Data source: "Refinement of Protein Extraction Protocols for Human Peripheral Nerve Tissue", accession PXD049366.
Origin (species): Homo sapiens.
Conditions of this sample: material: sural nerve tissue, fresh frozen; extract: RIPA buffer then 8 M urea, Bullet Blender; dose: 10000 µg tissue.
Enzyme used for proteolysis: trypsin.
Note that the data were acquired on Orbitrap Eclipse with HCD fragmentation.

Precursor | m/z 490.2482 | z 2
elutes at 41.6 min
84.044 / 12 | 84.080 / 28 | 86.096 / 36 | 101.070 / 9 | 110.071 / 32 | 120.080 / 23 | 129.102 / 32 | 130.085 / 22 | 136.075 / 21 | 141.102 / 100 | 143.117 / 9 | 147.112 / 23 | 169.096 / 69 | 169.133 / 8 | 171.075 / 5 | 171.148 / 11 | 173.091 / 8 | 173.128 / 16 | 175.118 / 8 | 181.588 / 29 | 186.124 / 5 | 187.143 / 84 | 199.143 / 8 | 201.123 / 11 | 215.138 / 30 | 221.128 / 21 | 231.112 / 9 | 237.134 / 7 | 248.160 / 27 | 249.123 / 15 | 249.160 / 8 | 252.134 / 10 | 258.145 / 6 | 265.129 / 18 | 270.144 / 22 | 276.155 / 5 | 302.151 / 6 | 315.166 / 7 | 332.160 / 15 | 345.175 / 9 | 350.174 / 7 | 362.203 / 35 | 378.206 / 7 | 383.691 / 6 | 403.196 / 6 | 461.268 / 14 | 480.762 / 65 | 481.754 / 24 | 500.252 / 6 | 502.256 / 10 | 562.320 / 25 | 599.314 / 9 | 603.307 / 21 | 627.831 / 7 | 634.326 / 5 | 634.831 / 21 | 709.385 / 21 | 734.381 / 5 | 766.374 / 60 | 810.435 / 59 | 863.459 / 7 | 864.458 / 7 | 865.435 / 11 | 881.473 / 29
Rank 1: NVGM[Oxidation]TVSQK (confidence 0.99)
Chemical formula: C39H70N12O15S
Theoretical neutral mass: 978.4804 Da
Precursor mass error: +1.4 ppm
Organism: Homo sapiens
Neutral mass: 978.482 Da
Stretches of unproven order: G3-M4, S7-Q8
Assignments:
84.044 / 12 "imm(Q-NH3)" | 84.080 / 28 "imm(K-NH3)" | 86.096 / 36 "?" | 101.070 / 9 "imm(Q)" | 110.071 / 32 "?" | 120.080 / 23 "?" | 129.102 / 32 "y1-H2O" | 130.085 / 22 "y1-NH3" | 136.075 / 21 "?" | 141.102 / 100 "?" | 143.117 / 9 "?" | 147.112 / 23 "y1" | 169.096 / 69 "?" | 169.133 / 8 "?" | 171.075 / 5 "?" | 171.148 / 11 "?" | 173.091 / 8 "?" | 173.128 / 16 "?" | 175.118 / 8 "?" | 181.588 / 29 "?" | 186.124 / 5 "a2" | 187.143 / 84 "?" | 199.143 / 8 "?" | 201.123 / 11 "?" | 215.138 / 30 "?" | 221.128 / 21 "?" | 231.112 / 9 "?" | 237.134 / 7 "?" | 248.160 / 27 "?" | 249.123 / 15 "?" | 249.160 / 8 "?" | 252.134 / 10 "?" | 258.145 / 6 "y2-NH3" | 265.129 / 18 "?" | 270.144 / 22 "?" | 276.155 / 5 "?" | 302.151 / 6 "?" | 315.166 / 7 "?" | 332.160 / 15 "?" | 345.175 / 9 "y3-NH3" | 350.174 / 7 "?" | 362.203 / 35 "y3" | 378.206 / 7 "?" | 383.691 / 6 "y7^2+" | 403.196 / 6 "?" | 461.268 / 14 "y4" | 480.762 / 65 "?" | 481.754 / 24 "?" | 500.252 / 6 "?" | 502.256 / 10 "?" | 562.320 / 25 "y5" | 599.314 / 9 "?" | 603.307 / 21 "?" | 627.831 / 7 "?" | 634.326 / 5 "?" | 634.831 / 21 "?" | 709.385 / 21 "?" | 734.381 / 5 "?" | 766.374 / 60 "y7" | 810.435 / 59 "?" | 863.459 / 7 "?" | 864.458 / 7 "?" | 865.435 / 11 "y8" | 881.473 / 29 "?"